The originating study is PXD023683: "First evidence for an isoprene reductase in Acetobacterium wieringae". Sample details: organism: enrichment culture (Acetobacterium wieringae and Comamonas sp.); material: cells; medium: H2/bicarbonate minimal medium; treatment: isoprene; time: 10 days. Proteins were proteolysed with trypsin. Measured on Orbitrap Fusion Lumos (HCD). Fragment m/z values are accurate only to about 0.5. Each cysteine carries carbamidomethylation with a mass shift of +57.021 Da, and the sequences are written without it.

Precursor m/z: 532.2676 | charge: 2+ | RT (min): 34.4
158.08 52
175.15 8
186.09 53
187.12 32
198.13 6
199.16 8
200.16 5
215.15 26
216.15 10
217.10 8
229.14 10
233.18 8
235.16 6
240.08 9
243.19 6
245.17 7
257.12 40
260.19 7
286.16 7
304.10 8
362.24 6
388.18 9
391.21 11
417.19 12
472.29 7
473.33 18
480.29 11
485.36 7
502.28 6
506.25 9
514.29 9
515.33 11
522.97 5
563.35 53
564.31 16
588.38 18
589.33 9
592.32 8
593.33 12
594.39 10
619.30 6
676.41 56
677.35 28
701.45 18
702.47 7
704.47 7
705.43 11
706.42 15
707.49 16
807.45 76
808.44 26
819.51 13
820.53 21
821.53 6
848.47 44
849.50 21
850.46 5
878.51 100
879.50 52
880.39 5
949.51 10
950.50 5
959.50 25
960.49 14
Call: NAAMLGDMLK
Estimated confidence: tentative, 50%
Other candidates: NAAMIGDMLK (tentative, 50%)
These differ only by I and L, which have the same mass.
Neutral mass: 1062.521 Da
Annotation, taking the likeliest candidate:
a2	158.08
b2	186.09
a3	229.14
b3-NH3	240.08
y2-NH3	243.19
b3	257.12
y2	260.19
b4	388.18
y3	391.21
a5	473.33
y4	506.25
y5	563.35
y5 isotope	564.31
y6	676.41
y6 isotope	677.35
y7	807.45
y7 isotope	808.44
y8	878.51
y8 isotope	879.50
y9	949.51
y9 isotope	950.50